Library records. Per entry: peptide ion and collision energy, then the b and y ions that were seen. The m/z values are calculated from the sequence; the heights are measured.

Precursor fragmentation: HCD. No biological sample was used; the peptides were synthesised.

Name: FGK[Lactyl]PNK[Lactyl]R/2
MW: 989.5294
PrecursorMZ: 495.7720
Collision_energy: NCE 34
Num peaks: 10
175.119 8 y1
205.097 3 b2
293.669 5 y4²⁺
375.235 2 y2
393.727 5 y5²⁺
405.213 21 b3
489.278 4 y3
586.331 100 y4
786.447 7 y5
843.468 16 y6

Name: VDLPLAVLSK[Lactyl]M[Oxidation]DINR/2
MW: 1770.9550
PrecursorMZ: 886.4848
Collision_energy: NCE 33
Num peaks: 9
175.119 100 y1
215.103 76 b2
289.162 69 y2
328.187 48 b3
402.246 95 y3
425.239 47 b4
517.273 25 y4
609.361 64 b6
708.429 23 b7

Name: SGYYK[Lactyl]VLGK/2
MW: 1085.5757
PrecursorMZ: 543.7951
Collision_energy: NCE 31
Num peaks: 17
145.061 20 b2
147.113 14 y1
204.134 73 y2
308.124 33 b3
317.218 43 y3
390.237 10 y6²⁺
416.287 38 y4
471.187 3 b4
471.768 15 y7²⁺
616.403 67 y5
671.304 8 b5
770.372 4 b6
779.466 100 y6
883.456 1 b7
940.477 1 b8
942.529 15 y7
999.551 8 y8

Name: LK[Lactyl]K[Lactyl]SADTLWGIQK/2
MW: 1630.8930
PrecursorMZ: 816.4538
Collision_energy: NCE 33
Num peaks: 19
147.113 7 y1
275.171 32 y2
314.207 92 b2
388.255 12 y3
445.277 97 y4
514.324 48 b3
631.356 57 y5
679.372 4 b11²⁺
744.440 19 y6
759.912 5 y12²⁺
787.420 5 b6
845.488 27 y7
888.467 10 b7
960.515 24 y8
1031.552 30 y9
1118.584 100 y10
1244.652 4 b10
1318.700 89 y11
1357.736 13 b11

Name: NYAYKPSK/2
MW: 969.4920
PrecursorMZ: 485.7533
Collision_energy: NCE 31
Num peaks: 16
147.113 100 y1
230.150 6 y4²⁺
234.145 12 y2
278.114 29 b2
311.682 3 y5²⁺
331.198 88 y3
347.200 4 y6²⁺
349.151 17 b3
412.701 4 b7²⁺
428.732 14 y7²⁺
459.293 24 y4
512.214 2 b4
622.356 32 y5
693.393 77 y6
824.394 1 b7
856.456 3 y7

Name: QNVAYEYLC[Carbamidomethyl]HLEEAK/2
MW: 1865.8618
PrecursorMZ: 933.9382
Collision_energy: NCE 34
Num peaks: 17
147.113 23 y1
218.150 24 y2
243.109 100 b2
342.177 55 b3
347.193 10 y3
413.214 17 b4
476.235 17 y4
589.319 25 y5
726.378 43 y6
886.409 39 y7
999.493 31 y8
1162.556 36 y9
1278.557 11 b10
1291.599 50 y10
1454.662 41 y11
1525.699 48 y12
1624.768 10 y13

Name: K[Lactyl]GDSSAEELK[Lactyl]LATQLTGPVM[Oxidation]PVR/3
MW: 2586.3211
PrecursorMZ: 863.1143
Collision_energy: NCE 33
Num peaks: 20
175.119 59 y1
186.124 5 y3²⁺
258.145 33 b2
274.122 65 b5²⁺
371.240 100 y3
373.172 43 b3
460.204 12 b4
595.283 60 b10²⁺
617.344 7 y5
618.273 17 b6
651.825 21 b11²⁺
687.343 60 b12²⁺
737.867 18 b13²⁺
747.316 21 b7
876.358 38 b8
989.442 84 b9
1064.570 25 y19²⁺
1189.558 70 b10
1302.642 22 b11
1373.679 39 b12

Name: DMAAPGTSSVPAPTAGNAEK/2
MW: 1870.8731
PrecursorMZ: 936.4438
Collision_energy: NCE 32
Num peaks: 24
147.113 8 y1
247.075 31 b2
276.155 2 y2
318.112 47 b3
389.149 9 b4
461.235 1 y4
486.202 1 b5
518.257 4 y5
589.294 6 y6
690.342 1 y7
742.373 15 y16²⁺
777.892 3 y17²⁺
787.394 28 y8
818.335 1 b9
858.432 5 y9
917.403 1 b10
955.484 100 y10
1054.553 6 y11
1141.585 4 y12
1228.617 1 y13
1329.664 1 y14
1386.686 5 y15
1411.652 2 b16
1483.739 25 y16

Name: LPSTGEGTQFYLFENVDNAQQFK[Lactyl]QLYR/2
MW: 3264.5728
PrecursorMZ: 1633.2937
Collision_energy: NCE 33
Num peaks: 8
175.119 100 y1
211.144 29 b2
338.182 30 y2
451.266 22 y3
579.325 26 y4
743.357 30 b8
779.441 24 y5
1367.707 44 y10

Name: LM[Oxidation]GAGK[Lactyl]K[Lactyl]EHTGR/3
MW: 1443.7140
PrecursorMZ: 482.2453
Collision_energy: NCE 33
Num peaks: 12
175.119 99 y1
232.140 20 y2
333.188 38 y3
400.206 30 y6²⁺
470.247 55 y4
500.265 20 y7²⁺
528.775 62 y8²⁺
564.294 20 y9²⁺
592.805 100 y10²⁺
599.290 65 y5
799.406 84 y6
1056.543 33 y8

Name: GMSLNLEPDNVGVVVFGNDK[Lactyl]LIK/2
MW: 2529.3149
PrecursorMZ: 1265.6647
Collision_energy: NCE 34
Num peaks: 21
147.113 16 y1
189.069 18 b2
260.197 17 y2
276.101 43 b3
373.281 15 y3
503.228 8 b5
573.397 45 y4
616.312 15 b6
688.424 21 y5
745.355 12 b7
802.467 21 y6
859.488 82 y7
1006.557 100 y8
1105.625 78 y9
1170.546 6 b11
1204.694 64 y10
1303.762 15 y11
1360.783 86 y12
1459.852 15 y13
1573.895 18 y14
1785.974 90 y16